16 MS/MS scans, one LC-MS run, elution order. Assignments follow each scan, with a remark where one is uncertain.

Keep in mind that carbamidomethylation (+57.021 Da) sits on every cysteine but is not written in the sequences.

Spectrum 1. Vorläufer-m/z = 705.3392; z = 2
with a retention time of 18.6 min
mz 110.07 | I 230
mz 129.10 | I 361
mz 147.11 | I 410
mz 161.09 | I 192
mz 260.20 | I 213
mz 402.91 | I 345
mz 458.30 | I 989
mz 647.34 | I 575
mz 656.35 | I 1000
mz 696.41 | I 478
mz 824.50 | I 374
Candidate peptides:
1. S(+79.97)TDTTKTHPTIK, possible
2. ST(+79.97)DTTKTHPTIK, unlikely
3. STDT(+79.97)TKTHPTIK, unlikely
Protein's organism: Homo sapiens
Peak identities (best match):
prec-H3PO4^2	656.35
y4	458.30
y6	696.41
y1	147.11
y7	824.50
y1-H2O	129.10
H immonium	110.07
y2	260.20

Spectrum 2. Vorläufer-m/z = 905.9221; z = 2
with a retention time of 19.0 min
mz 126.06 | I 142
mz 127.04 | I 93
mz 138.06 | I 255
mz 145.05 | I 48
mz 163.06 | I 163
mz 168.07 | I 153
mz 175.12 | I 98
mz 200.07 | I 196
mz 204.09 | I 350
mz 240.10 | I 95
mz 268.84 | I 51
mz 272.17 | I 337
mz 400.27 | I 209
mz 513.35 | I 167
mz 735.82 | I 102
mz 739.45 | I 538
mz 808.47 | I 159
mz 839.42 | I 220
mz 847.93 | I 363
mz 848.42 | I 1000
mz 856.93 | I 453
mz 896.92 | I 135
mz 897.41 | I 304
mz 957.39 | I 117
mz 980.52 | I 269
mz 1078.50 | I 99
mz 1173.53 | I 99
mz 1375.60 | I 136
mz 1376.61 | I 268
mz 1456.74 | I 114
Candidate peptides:
1. QQSSSSKGDS(+79.97)PELKPR, confident
Elemental formula: C70H120N23O31P
Share of listed intensity explained: 44%
Protein's organism: Homo sapiens
Peak identities:
y6	739.45
prec-H3PO4^2	856.93
y2	272.17
prec-NH3^2	897.41
y9-H3PO4	980.52
y3	400.27
y4	513.35
y7-H3PO4	808.47
prec-H2O^2	896.92
y14-H3PO4	1456.74
y9	1078.50
y1	175.12
b2-NH3	240.10

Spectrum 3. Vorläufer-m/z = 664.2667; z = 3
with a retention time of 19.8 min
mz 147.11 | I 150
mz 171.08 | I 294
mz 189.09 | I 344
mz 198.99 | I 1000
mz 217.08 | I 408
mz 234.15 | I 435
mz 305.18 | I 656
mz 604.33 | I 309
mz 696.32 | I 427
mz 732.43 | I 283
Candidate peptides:
1. TDDTS(+79.97)GEDNDEKEAVASK, possible
2. TDDT(+79.97)SGEDNDEKEAVASK, possible
3. T(+79.97)DDTSGEDNDEKEAVASK, unlikely
Protein's organism: Homo sapiens
Peak identities (best match):
y3	305.18
y2	234.15
y13^2	696.32
b2	217.08
a2	189.09
y6	604.33
y7	732.43
y1	147.11

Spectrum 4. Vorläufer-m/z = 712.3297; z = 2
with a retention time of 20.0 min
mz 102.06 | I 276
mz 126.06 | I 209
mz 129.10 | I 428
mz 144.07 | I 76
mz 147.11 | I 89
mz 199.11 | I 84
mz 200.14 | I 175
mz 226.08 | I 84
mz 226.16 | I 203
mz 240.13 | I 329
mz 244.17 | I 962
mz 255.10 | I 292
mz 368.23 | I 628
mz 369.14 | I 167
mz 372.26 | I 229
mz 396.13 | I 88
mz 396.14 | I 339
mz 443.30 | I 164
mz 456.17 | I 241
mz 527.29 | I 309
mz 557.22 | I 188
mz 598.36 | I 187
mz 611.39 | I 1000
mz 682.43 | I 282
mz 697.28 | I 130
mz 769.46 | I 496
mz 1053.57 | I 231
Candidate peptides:
1. (+42.01)-TENS(+79.97)TSAPAAKPK, likely
2. (+42.01)-TENST(+79.97)SAPAAKPK, unlikely
3. (+42.01)-T(+79.97)ENSTSAPAAKPK, unlikely
Protein's organism: Homo sapiens
Peak identities (best match):
y6	611.39
y2	244.17
int PAAK	368.23
y8	769.46
y1-H2O	129.10
int APA	240.13
y11-H3PO4^2	527.29
b2-H2O	255.10
y7	682.43
E immonium	102.06
b4-H3PO4	456.17
y11-H3PO4	1053.57
y3	372.26
y2-H2O	226.16
b5-H3PO4	557.22
int AK	200.14
b3-H2O	369.14
y4	443.30
y1	147.11
b1	144.07

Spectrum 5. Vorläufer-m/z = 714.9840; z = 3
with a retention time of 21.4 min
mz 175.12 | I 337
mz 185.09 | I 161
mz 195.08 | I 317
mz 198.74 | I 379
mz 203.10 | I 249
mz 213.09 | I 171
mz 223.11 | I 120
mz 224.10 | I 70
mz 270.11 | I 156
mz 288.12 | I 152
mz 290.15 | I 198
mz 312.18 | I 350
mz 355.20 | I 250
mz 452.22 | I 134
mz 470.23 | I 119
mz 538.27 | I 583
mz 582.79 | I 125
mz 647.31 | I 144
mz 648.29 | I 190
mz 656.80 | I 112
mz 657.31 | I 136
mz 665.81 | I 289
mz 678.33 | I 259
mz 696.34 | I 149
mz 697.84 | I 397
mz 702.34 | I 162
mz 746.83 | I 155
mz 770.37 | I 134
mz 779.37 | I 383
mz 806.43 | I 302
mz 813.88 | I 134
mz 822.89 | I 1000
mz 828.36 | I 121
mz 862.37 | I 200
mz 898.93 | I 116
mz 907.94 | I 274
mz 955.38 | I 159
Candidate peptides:
1. ETGLSYTEDDKKAS(+79.97)PEHR, confident
Elemental formula: C86H136N25O37P
Share of listed intensity explained: 61%
Protein's organism: Homo sapiens
Peak identities:
y14-H3PO4^2	822.89
y4	538.27
y12-H3PO4^2	697.84
y13-H3PO4^2	779.37
y2	312.18
y1	175.12
y7-H3PO4	806.43
y16-H3PO4^2	907.94
y6-H3PO4	678.33
a2	203.10
b2-H2O	213.09
b3-H2O	270.11
y12^2	746.83
b3	288.12
y11-H3PO4^2	647.31
y10-H3PO4^2	582.79
y13^2	828.36
b5-H2O	470.23

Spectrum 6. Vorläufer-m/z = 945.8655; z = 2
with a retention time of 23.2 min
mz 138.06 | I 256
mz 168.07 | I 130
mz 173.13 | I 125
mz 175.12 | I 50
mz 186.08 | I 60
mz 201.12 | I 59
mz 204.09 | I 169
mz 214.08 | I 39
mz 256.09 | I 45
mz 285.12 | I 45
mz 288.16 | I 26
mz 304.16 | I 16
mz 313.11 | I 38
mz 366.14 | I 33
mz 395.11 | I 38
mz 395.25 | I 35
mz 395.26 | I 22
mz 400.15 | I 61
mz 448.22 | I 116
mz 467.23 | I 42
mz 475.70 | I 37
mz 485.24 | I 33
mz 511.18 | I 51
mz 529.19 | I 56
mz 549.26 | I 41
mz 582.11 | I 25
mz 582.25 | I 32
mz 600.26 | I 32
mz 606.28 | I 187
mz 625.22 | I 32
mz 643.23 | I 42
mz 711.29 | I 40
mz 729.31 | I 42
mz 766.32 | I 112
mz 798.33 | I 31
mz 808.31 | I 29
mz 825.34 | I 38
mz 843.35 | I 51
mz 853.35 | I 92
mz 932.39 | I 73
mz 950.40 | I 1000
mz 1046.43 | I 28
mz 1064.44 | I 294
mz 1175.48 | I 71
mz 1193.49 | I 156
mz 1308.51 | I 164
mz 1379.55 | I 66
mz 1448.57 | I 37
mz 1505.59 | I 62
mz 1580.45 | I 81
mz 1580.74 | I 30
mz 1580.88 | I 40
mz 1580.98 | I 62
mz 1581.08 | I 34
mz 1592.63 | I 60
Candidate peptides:
1. SLSGS(+79.97)ADENPSCGTGSER, confident
Elemental formula: C68H112N23O36PS
Share of listed intensity explained: 65%
Protein's organism: Homo sapiens
Peak identities:
y9	950.40
y10	1064.44
y6	606.28
y12	1308.51
y11	1193.49
a2	173.13
y4	448.22
y7	766.32
y8	853.35
y9-H2O	932.39
y11-H2O	1175.48
y13	1379.55
y15-H3PO4	1505.59
y16-H3PO4	1592.63
b2	201.12
b9-H3PO4	843.35
y1	175.12
b8-H3PO4	729.31
y5	549.26
y14-H3PO4	1448.57
y9^2	475.70
b6-H3PO4	485.24
b7-H3PO4	600.26
y10-H2O	1046.43
b3	288.16
y2	304.16

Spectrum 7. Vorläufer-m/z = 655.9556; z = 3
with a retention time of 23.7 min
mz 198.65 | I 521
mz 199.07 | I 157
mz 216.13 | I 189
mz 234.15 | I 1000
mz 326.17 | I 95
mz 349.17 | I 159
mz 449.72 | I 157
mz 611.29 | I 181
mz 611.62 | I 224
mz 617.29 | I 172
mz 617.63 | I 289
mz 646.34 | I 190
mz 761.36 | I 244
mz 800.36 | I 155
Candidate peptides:
1. ESLKDSSS(+79.97)PGHDSPLDSK, possible
2. ES(+79.97)LKDSSSPGHDSPLDSK, unlikely
3. ESLKDS(+79.97)SSPGHDSPLDSK, unlikely
4. ESLKDSS(+79.97)SPGHDSPLDSK, unlikely
Protein's organism: Homo sapiens
Peak identities (best match):
y2	234.15
y7	761.36
y6	646.34
y2-H2O	216.13
y3	349.17
y8^2	449.72
b2-H2O	199.07
int PLD	326.17

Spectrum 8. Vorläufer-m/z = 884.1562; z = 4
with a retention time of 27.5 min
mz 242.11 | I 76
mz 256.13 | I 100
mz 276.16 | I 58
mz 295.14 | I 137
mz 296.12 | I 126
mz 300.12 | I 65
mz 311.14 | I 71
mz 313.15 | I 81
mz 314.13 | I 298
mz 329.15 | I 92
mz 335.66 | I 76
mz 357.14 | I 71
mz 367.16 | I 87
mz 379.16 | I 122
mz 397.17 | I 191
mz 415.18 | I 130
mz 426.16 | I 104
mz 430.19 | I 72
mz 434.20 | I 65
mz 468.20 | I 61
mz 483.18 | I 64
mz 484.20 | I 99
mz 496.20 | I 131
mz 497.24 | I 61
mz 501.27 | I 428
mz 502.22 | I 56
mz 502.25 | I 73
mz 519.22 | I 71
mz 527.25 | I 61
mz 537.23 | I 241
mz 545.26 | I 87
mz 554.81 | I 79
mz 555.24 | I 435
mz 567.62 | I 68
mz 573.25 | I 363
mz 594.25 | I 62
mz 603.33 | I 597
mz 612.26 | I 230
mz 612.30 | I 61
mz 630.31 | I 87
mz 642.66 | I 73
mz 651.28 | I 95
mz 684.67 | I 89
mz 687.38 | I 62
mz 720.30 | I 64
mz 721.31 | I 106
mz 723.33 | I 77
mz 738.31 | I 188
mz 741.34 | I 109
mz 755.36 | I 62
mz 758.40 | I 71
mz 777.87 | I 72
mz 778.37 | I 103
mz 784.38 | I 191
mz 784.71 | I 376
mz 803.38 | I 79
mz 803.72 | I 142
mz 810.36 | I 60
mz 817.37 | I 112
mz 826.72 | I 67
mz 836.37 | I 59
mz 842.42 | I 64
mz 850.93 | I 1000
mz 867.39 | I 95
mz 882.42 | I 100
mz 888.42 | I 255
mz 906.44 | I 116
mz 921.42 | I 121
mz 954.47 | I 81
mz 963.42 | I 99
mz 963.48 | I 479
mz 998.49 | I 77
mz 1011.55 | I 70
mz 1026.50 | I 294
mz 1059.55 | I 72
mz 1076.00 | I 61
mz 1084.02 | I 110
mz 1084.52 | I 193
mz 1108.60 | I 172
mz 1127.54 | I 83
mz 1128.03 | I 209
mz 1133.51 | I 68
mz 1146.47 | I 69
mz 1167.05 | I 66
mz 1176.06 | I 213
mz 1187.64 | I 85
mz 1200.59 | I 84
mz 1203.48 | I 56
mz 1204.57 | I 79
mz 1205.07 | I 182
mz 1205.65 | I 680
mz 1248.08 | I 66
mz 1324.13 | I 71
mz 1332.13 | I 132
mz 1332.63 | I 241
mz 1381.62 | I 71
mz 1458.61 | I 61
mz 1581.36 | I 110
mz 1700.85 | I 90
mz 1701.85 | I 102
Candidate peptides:
1. SLPESTSAPASGPSDGS(+79.97)PQPCTHPPGPVKEPQEK, probable
Elemental formula: C146H230N41O57PS
Share of listed intensity explained: 58%
Protein's organism: Homo sapiens
Peak identities:
y15^2	850.93
y11	1205.65
y11^2	603.33
y17^2	963.48
y4	501.27
int PESTSA	573.25
int PES	314.13
y19-H3PO4^2	1026.50
y26-H3PO4^2 M+1	1332.63
y22-H3PO4^2	1176.06
y21-H3PO4^2 M+1	1128.03
y20-H3PO4^2 M+1	1084.52
y23-H3PO4^2 M+1	1205.07
y10	1108.60
y26-H3PO4^2	1332.13
int PCTH	496.20
int PEST	415.18
int PES-H2O	296.12
y16-NH3^2	906.44
y20-H3PO4^2	1084.02
int PQPCTH	721.31
y15 M+1	1701.85
int SAP	256.13
int EPQE	484.20
int SGPS	329.15
y15	1700.85
y5	630.31
y11-H2O	1187.64
y21-H3PO4^2	1127.54
int PASG	313.15
y17-H2O^2	954.47
y23-H3PO4^2	1204.57
y10^2	554.81
int SGP	242.11
y17^3	642.66
y6	758.40
int GPSD	357.14
y9	1011.55
y15^3	567.62
y24-H3PO4^2	1248.08
int PSD	300.12
b8-H2O	755.36
int PASGPS	497.24
y5-H2O	612.30
y2	276.16
int PESTS	502.22

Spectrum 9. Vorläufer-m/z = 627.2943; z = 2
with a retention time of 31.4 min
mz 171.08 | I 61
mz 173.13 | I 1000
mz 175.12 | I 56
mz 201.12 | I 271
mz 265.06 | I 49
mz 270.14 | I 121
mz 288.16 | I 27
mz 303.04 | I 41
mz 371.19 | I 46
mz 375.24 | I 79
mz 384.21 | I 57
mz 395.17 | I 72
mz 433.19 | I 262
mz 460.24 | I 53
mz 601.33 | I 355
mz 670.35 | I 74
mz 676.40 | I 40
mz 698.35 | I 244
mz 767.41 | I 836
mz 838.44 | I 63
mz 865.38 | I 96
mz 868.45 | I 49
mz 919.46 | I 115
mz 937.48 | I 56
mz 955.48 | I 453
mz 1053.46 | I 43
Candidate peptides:
1. SISTPS(+79.97)PESLR, confident
Elemental formula: C49H85N14O22P
Share of listed intensity explained: 84%
Protein's organism: Homo sapiens
Peak identities:
a2	173.13
y7-H3PO4	767.41
y9-H3PO4	955.48
y5	601.33
b2	201.12
y7^2	433.19
b3-H2O	270.14
y7	865.38
y3	375.24
y6-H3PO4	670.35
y7-H3PO4^2	384.21
y1	175.12
y8-H3PO4	868.45
int PS(+79.97)	265.06
b4-H2O	371.19
y9	1053.46
b3	288.16

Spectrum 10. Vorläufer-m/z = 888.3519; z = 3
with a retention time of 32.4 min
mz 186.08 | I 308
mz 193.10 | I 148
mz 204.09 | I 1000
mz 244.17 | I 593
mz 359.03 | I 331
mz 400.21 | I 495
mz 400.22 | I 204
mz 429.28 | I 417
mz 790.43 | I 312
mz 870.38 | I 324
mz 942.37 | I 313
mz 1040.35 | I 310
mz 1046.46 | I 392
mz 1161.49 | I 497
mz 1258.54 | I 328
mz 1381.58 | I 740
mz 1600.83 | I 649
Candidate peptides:
1. LGEEDS(+79.97)DVDIEGYDDEEEDGKPK, probable
Elemental formula: C106H160N25O53P
Share of listed intensity explained: 44%
Protein's organism: Homo sapiens
Peak identities:
y12	1381.58
y2	244.17
y10	1161.49
y4	429.28
y9	1046.46
b9-H3PO4	942.37
b9	1040.35

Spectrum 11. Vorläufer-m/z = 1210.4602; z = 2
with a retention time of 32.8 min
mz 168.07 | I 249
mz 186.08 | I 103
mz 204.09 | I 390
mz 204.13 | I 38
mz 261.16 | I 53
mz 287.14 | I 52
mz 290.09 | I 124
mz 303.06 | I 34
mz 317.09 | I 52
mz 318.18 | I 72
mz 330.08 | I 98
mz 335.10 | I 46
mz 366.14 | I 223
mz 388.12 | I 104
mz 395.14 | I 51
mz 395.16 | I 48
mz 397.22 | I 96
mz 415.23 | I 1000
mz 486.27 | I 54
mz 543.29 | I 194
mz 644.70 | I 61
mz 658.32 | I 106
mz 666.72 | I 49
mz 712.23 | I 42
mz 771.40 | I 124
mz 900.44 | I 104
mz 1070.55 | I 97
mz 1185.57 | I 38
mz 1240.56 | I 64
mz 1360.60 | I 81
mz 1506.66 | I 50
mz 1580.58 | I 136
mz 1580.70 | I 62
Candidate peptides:
1. CSSSSGGGSS(+79.97)GDEDGLELDGAPGGGK, unlikely
2. CSSSSGGGS(+79.97)SGDEDGLELDGAPGGGK, unlikely
3. CSSSS(+79.97)GGGSSGDEDGLELDGAPGGGK, unlikely
4. CSSS(+79.97)SGGGSSGDEDGLELDGAPGGGK, unlikely
Peak identities (best match):
y5	415.23
y7	543.29
y9	771.40
y8	658.32
y10	900.44
y12	1070.55
y4	318.18
y6	486.27
y3	261.16
b3-H2O	317.09
b3	335.10
y13	1185.57
y2	204.13

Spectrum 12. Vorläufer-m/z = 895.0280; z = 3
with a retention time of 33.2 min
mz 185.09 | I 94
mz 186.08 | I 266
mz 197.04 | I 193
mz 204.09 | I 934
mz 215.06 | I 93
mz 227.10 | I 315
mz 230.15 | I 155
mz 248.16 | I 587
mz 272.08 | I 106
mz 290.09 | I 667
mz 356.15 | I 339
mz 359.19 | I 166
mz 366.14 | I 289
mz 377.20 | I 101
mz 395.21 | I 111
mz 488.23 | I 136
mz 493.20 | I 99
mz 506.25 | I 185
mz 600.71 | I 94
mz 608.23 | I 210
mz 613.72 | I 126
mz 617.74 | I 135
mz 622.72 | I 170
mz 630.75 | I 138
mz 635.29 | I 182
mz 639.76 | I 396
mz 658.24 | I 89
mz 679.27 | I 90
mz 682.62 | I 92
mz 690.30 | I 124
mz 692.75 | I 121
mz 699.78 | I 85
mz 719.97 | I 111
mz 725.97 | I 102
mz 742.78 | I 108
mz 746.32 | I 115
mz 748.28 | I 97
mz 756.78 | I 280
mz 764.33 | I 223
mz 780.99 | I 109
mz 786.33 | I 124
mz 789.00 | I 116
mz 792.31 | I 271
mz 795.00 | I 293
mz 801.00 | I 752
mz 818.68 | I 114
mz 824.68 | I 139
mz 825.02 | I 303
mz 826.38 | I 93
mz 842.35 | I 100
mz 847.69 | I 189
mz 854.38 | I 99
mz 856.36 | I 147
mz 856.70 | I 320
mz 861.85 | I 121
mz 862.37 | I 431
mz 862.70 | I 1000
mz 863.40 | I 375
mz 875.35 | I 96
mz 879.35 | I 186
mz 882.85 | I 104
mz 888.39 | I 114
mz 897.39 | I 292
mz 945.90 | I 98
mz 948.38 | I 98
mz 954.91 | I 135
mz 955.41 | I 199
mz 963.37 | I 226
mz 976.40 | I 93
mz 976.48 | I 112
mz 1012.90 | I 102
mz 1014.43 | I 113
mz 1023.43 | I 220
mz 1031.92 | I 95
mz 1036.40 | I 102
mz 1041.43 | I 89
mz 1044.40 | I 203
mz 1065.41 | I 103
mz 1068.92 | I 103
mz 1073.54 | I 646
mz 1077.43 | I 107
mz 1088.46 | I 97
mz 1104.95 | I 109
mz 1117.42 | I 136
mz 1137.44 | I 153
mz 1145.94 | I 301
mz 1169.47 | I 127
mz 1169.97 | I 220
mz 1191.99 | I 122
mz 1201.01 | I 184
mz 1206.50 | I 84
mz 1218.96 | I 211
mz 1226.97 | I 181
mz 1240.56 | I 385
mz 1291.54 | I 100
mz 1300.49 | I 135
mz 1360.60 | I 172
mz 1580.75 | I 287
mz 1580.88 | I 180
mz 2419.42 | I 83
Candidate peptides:
1. AAPEEHDS(+79.97)PTEAS(+79.97)QPIVEEEETK, likely
2. AAPEEHDS(+79.97)PT(+79.97)EASQPIVEEEETK, unlikely
3. AAPEEHDSPT(+79.97)EAS(+79.97)QPIVEEEETK, unlikely
Protein's organism: Homo sapiens
Peak identities (best match):
prec-H3PO4^3 M+1	862.70
y9	1073.54
y2	248.16
prec-H3PO4^3	862.37
y7	863.40
int PEE	356.15
b14-H3PO4^2	756.78
y6	764.33
b21-H3PO4^2 M+1	1169.97
int PEEHD	608.23
y4	506.25
b11^2	622.72
y3-H2O	359.19
y2-H2O	230.15
y4-H2O	488.23
b21-H3PO4^2	1169.47
b11-H2O^2	613.72
b13-H3PO4^2	692.75
b16-H3PO4^2	861.85
y6-H2O	746.32
y8	976.48
b20-H3PO4^2	1104.95
y3	377.20
int PEEH	493.20
b12^2	658.24

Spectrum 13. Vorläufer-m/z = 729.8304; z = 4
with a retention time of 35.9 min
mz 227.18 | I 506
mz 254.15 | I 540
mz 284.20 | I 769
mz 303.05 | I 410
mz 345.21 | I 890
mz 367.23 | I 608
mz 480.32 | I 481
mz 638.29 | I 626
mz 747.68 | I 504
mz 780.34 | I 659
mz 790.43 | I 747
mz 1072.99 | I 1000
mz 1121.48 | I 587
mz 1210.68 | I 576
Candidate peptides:
1. LLGLT(+79.97)PPEGGAGDRS(+79.97)EEEASSTEKPTK, unlikely
2. LLGLT(+79.97)PPEGGAGDRSEEEAS(+79.97)STEKPTK, unlikely
Peak identities (best match):
y3	345.21
b3	284.20
y7	790.43
y22^3	780.34
y21^2	1121.48
b2	227.18
b5-H3PO4	480.32

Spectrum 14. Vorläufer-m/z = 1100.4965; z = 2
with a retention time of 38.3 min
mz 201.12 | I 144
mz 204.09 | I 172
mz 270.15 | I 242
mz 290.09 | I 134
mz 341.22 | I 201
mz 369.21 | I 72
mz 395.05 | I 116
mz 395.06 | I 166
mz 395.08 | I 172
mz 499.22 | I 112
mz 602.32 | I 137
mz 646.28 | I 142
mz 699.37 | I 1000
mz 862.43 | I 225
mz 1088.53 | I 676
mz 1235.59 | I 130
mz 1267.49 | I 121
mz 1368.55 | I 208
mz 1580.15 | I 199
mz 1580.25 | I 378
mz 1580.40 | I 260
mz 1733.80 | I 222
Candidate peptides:
1. TVS(+79.97)VPSEGQFPEYPPEGATK, probable
Elemental formula: C95H143N22O36P
Share of listed intensity explained: 59%
Protein's organism: Homo sapiens
Peak identities:
y7	699.37
y10	1088.53
b3-H3PO4	270.15
y8	862.43
y16	1733.80
b2	201.12
int PSEGQF	646.28
y6	602.32
y11	1235.59
int PSEGQ	499.22
b4-H3PO4	369.21

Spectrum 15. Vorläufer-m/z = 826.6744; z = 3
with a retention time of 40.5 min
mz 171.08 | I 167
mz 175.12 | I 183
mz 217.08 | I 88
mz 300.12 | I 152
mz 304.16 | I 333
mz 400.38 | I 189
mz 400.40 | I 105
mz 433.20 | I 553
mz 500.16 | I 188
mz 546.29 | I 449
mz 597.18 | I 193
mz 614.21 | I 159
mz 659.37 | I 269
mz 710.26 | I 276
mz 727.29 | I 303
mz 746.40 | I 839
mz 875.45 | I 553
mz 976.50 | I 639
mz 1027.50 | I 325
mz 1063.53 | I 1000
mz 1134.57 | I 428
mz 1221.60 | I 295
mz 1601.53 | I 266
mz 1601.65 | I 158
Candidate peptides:
1. GS(+79.97)DEENLDSETSASTESLLEER, confident
Elemental formula: C94H153N26O50P
Share of listed intensity explained: 77%
Protein's organism: Homo sapiens
Peak identities:
y9	1063.53
y6	746.40
y8	976.50
y3	433.20
y7	875.45
y4	546.29
y10	1134.57
y2	304.16
b7-H3PO4	727.29
y11	1221.60
y5	659.37
b5-H3PO4	500.16
y1	175.12
b6-H3PO4	614.21
int SE	217.08

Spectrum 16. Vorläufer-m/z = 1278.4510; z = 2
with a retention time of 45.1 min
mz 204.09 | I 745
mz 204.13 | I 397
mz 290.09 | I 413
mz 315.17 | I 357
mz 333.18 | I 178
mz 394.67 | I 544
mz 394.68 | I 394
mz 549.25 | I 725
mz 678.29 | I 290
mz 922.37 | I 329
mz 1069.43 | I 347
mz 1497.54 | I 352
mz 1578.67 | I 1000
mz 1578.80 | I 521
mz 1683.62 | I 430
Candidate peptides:
1. TEDGGWEWS(+79.97)DDEFDEESEEGK, probable
Elemental formula: C104H139N24O50P
Share of listed intensity explained: 48%
Protein's organism: Homo sapiens
Peak identities:
y5	549.25
y14-H3PO4	1683.62
y2	204.13
y3-H2O	315.17
y13-H3PO4	1497.54
y9	1069.43
y8	922.37
y6	678.29
y3	333.18

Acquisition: This sample is of Homo sapiens origin. Conditions of this sample: strain: U2OS; material: cells; genotype: stable HA-RelA expression; treatment: etoposide; dose: 50 µM; time: 120 min; medium: DMEM with 10% FBS; extract: anti-HA RelA immunoprecipitation, TiO2 phosphopeptide enrichment. The enzyme used for digestion was trypsin. Spectra from Q Exactive HF, fragmentation method HCD.